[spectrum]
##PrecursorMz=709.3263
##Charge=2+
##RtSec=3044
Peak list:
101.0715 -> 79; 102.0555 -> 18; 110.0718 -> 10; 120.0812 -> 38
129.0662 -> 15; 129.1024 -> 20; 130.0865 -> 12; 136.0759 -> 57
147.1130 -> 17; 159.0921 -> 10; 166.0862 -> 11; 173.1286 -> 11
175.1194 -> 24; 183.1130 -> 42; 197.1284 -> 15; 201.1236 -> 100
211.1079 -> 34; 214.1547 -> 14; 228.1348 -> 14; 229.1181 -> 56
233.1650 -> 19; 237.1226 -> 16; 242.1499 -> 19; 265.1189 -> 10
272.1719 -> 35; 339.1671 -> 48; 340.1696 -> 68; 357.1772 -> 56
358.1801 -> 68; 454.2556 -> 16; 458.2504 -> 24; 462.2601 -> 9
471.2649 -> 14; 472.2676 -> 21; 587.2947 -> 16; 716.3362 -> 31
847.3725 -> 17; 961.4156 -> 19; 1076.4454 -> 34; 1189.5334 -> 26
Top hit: EVLDNMEEWPR (very strong, 99%)
Calculated mass: 1416.6344 Da
Mass error: +2.6 ppm
Explained intensity: 38%
Cleavages seen: 9 of 10
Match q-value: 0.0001
Observed mass: 1416.638 Da
What each peak is:
201.12: a2
229.12: b2
272.17: y2
211.11: b2-18
1076.45: y8
716.34: y5
1189.53: y9
458.25: y3
175.12: y1
961.42: y7
102.06: a1
847.37: y6
587.29: y4
159.09: Imm-W

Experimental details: Digestion: trypsin. Fragmented using HCD.